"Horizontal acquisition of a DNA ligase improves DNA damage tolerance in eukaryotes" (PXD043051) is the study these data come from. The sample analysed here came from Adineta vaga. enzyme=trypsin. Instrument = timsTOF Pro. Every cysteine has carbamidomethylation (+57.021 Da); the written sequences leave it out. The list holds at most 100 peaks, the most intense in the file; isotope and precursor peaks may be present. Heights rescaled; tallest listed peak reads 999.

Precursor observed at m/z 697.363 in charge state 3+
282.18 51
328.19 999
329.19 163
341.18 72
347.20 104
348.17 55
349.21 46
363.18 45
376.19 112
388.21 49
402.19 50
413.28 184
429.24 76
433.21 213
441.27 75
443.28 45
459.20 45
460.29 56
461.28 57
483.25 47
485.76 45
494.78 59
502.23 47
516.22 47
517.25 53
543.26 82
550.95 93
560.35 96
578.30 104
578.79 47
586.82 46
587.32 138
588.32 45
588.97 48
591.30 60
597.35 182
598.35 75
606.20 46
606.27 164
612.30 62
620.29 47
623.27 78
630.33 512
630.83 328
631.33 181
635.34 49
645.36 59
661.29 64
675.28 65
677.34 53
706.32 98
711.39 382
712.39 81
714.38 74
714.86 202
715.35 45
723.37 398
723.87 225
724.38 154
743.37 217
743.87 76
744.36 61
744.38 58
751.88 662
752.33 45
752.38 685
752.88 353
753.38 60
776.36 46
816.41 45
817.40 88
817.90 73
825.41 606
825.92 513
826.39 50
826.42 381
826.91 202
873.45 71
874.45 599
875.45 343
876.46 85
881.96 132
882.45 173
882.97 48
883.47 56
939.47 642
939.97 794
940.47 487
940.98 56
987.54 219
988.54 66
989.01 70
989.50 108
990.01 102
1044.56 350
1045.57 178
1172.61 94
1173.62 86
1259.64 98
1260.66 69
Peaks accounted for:
- b3, 328.19
- y16++ iso1, 939.97
- y13++ iso1, 752.38
- y13++, 751.88
- y16++, 939.47
- y14++, 825.41
- y7, 874.45
- y14++ iso1, 825.92
- y11++, 630.33
- y16++ iso2, 940.47
- y12++, 723.37
- y6, 711.39
- y14++ iso2, 826.42
- y13++ iso2, 752.88
- y9, 1044.56
- y7 iso1, 875.45
- y11++ iso1, 630.83
- y12++ iso1, 723.87
- y8, 987.54
- y13-NH3++, 743.37
- internal DLFG, 433.21
- y12-NH3++, 714.86
- a4, 413.28
- y5, 597.35
- y11++ iso2, 631.33
- y9 iso1, 1045.57
- y15++ iso1, 882.45
- y3-H2O, 329.19
- y15++, 881.96
- internal DLF, 376.19
- y3, 347.20
- y10-NH3++, 578.30
- y11, 1259.64
- y10, 1172.61
- y10 iso1, 1173.62
- y7 iso2, 876.46
- y6 iso1, 712.39
- y13-NH3++ iso1, 743.87
- b4, 441.27
- y5 iso1, 598.35
- y15-NH3++, 873.45
- y17++, 989.01
- y8 iso1, 988.54
- y13++ iso3, 753.38
- b6, 645.36
- y4, 460.29
- y10++, 586.82
- y14-H2O++, 816.41
- internal GWSQ, 459.20
- y8-NH3++, 485.76
Best hit: LVDLFGWSQGIYNHITAR
Match confidence: 99%
Mods: none | Calculated mass: 2089.0745 Da | Explained intensity: 79% | Bond coverage: 15 of 17 | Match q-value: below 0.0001 | Order taken from the database: T16-R18